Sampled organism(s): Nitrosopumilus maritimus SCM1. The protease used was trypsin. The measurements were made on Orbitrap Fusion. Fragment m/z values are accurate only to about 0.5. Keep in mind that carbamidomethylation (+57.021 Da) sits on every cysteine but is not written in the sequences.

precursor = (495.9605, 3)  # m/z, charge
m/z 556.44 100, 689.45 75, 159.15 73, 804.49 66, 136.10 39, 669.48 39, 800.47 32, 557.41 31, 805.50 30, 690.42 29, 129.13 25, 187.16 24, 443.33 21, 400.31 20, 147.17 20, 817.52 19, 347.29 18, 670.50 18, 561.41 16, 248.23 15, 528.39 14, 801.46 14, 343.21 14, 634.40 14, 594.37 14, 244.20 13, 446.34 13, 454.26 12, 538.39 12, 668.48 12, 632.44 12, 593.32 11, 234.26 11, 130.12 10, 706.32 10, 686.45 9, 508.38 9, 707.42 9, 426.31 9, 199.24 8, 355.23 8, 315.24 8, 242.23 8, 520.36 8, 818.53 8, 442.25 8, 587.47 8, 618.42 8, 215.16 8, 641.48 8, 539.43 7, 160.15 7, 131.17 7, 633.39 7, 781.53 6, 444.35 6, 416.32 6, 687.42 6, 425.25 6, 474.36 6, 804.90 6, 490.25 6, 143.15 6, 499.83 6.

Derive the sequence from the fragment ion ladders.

In neutral form, the 3+ precursor at m/z 495.9605 has a mass of 1484.860 Da.

y ladder from the C-terminus, baseline water + proton = 19.018:
y1 147.17: +128.15 = K/Q
y2 248.23: +101.06 = T
y3 347.29: +99.06 = V
y4 446.34: +99.05 = V
y5 561.41: +115.07 = D
y6 632.44: +71.03 = A
y7 689.45: +57.01 = G
y8 817.52: +128.07 = K/Q
Whole peptide (MH+) minus the last y ion: 668.35 = unidentified residues

b series, read from the N-terminus, beginning at a proton (1.007):
b? 443.33: +442.32 = unidentified residues
b? 556.44: +113.11 = L/I
b? 669.48: +113.04 = L/I

These singly charged ions give only part of the sequence: <442.32>LL(K/Q)GADVVT(K/Q). L is written for L/I.

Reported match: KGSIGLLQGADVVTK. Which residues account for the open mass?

- KGSIG: calculated 442.254, observed 442.32
The peptide's calculated mass is 1484.856 Da.

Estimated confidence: very high
Fragment annotation:
  129.13 y1-H2O+
  147.17 y1+
  248.23 y2+
  347.29 y3+
  425.25 b5-H2O+
  426.31 b5-NH3+
  443.33 b5+
  444.35 b5+ isotope
  446.34 y4+
  490.25 precursor-H2O+++
  528.39 a6+
  538.39 b6-H2O+
  556.44 b6+
  557.41 b6+ isotope
  561.41 y5+
  632.44 y6+
  669.48 b7+
  689.45 y7+
  690.42 y7+ isotope
  817.52 y8+
  818.53 y8+ isotope